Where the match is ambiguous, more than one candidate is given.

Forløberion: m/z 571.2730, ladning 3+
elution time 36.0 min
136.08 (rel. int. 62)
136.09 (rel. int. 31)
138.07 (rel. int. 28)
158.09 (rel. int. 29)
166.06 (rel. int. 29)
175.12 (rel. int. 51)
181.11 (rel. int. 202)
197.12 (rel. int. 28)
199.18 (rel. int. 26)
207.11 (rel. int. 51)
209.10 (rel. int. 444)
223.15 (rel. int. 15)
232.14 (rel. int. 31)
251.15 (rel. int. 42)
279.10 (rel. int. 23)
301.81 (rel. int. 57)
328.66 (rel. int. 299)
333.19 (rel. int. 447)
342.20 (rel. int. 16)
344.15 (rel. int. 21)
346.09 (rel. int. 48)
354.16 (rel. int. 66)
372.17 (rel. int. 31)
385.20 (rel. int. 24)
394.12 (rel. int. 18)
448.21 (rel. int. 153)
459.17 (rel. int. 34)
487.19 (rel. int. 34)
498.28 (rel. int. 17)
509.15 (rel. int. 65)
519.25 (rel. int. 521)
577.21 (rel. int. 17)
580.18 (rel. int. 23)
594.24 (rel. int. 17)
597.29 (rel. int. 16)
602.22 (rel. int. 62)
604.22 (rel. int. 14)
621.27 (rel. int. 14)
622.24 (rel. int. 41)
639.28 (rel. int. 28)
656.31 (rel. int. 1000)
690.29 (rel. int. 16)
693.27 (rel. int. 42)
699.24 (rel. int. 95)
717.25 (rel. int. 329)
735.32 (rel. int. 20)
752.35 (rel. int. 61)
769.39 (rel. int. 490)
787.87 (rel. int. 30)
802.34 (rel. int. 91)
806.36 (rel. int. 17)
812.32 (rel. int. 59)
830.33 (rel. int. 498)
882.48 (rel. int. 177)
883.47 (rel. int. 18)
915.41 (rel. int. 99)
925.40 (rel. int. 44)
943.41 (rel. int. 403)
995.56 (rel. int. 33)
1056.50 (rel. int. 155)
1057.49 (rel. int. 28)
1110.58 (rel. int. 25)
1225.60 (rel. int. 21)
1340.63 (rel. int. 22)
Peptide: HAYDDDLLIHADTGR [99%]
Calculated monoisotopic mass: 1710.7962 Da | Precursor error: +0.6 ppm | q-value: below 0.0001 | Source protein: DUF8035 domain-containing protein (SMACR_01312, A0A8S8ZXL7) | Protein positions: 278-292 | Taxon: Sordaria macrospora | Measured neutral mass: 1710.797 Da | Residues whose order the peaks leave open: none
Ions assigned:
- imm Y, 136.08
- y1-NH3, 158.09
- y1, 175.12
- a2, 181.11
- b2, 209.10
- int IH-CO, 223.15
- y2, 232.14
- int IH, 251.15
- int YD, 279.10
- y6++, 328.66
- y3, 333.19
- int DLL, 342.20
- int DDL, 344.15
- int DDD, 346.09
- b3-H2O, 354.16
- b3, 372.17
- y7++, 385.20
- int YDD, 394.12
- y4, 448.21
- int DDDL, 459.17
- b4, 487.19
- y9++, 498.28
- int YDDD, 509.15
- y5, 519.25
- b10++, 597.29
- b5, 602.22
- y6-NH3, 639.28
- y6, 656.31
- b6-H2O, 699.24
- b6, 717.25
- y13++, 752.35
- y7, 769.39
- y14++, 787.87
- a7, 802.34
- b7-H2O, 812.32
- b7, 830.33
- y8, 882.48
- b8-H2O, 925.40
- b8, 943.41
- y9, 995.56
- b9, 1056.50
- y10, 1110.58

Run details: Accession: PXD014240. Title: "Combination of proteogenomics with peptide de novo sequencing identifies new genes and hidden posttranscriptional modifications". Organism(s): Sordaria macrospora. Recorded for this sample: strain: R19027 (wild type); genotype: wild type; genome: PRJNA391581; material: mycelium; time: 7 days; medium: BMM liquid medium; method: trypsin digestion, pH 8. Cleavage enzyme: trypsin.